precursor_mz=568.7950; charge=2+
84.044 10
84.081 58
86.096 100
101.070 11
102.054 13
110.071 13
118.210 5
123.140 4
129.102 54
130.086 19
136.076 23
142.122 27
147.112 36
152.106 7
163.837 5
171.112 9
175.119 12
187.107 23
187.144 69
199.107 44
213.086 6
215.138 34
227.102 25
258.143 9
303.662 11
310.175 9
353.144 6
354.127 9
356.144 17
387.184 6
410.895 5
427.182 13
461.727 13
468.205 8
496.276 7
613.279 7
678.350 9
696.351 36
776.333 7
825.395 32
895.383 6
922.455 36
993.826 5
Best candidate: ITPEEAK[Carboxymethyl]YK
Confidence: 0.75
Lower-ranked matches: none
Neutral mass: 1135.575 Da
Peaks accounted for:
mz,ion
84.044,immonium E-H2O
84.081,immonium K-NH3
86.096,immonium L/I
102.054,immonium E
129.102,y1-H2O+
130.086,y1-NH3+
136.076,immonium Y
147.112,y1+
171.112,int. TP-CO
187.144,a2+
199.107,int. TP
215.138,b2+
227.102,int. PE
258.143,int. AK[Carboxymethyl]
310.175,y2+
356.144,int. PEE
387.184,int. EAK[Carboxymethyl]
427.182,int. PEEA
461.727,y7++
496.276,y3+
613.279,int. PEEAK[Carboxymethyl]
678.350,y5-H2O+
696.351,y5+
825.395,y6+
922.455,y7+

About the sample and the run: Species listed for the study: Caenorhabditis elegans and Homo sapiens. Digested with trypsin. Acquisition details: instrument Q Exactive HF, fragmentation HCD.